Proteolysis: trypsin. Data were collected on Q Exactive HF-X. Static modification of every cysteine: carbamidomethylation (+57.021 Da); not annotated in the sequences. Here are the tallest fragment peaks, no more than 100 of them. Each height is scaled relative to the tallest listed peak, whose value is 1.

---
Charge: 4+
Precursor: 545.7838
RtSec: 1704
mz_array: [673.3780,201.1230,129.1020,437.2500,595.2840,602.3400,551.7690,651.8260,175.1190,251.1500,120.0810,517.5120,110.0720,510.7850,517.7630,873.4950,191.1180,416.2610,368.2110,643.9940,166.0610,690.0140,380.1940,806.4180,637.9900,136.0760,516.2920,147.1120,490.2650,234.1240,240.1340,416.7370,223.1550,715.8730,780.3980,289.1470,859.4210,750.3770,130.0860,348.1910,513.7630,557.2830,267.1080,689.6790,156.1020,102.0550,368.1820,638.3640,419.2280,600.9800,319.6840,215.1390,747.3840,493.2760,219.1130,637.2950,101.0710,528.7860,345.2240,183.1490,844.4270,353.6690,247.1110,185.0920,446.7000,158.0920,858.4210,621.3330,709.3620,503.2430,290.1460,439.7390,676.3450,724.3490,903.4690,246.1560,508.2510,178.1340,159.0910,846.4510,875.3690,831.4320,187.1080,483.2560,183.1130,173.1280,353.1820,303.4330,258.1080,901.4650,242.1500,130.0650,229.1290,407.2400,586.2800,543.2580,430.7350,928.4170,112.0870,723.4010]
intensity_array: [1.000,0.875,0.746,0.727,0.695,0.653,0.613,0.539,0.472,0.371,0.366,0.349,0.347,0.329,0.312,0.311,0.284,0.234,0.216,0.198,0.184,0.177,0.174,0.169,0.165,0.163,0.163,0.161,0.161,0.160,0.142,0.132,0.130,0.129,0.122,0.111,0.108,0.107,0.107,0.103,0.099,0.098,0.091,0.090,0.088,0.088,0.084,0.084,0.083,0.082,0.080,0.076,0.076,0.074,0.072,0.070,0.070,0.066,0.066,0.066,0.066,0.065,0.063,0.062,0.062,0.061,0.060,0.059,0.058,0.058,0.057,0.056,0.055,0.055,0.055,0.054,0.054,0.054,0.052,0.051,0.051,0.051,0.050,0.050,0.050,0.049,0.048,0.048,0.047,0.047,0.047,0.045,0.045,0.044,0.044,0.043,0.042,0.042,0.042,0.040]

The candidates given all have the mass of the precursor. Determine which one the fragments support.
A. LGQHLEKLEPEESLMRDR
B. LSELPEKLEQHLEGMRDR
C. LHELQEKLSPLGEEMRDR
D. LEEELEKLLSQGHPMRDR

Option C. b and y ion matches: 4 for A, 5 for B, 23 for C and 4 for D.

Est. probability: 99%
Fragment assignments: 673.3780 = b12 2+; 595.2840 = y10 2+; 551.7690 = y9 2+; 651.8260 = y11 2+; 175.1190 = y1; 251.1500 = b2; 517.5120 = y17 4+; 110.0720 = immonium H; 517.7630 = y17 4+ M+1; 643.9940 = y16 3+; 690.0140 = y17 3+ M+1; 380.1940 = b3; 223.1550 = a2; 715.8730 = y12 2+; 780.3980 = y13 2+; 289.1470 = y4 2+; 859.4210 = b15-NH3 2+; 750.3770 = b6; 689.6790 = y17 3+; 102.0550 = immonium E; 368.1820 = y9 3+; 600.9800 = y15 3+; 493.2760 = b4; 101.0710 = immonium Q; 844.4270 = y14 2+; 353.6690 = y5 2+; 446.7000 = y7 2+; 158.0920 = y1-NH3; 621.3330 = b5; 503.2430 = y8 2+; 290.1460 = y2; 439.7390 = b7 2+; 508.2510 = int(HELQ); 875.3690 = y7-NH3; 586.2800 = y10-H2O 2+; 543.2580 = y9-NH3 2+; 430.7350 = b7-H2O 2+; 112.0870 = immonium R-NH3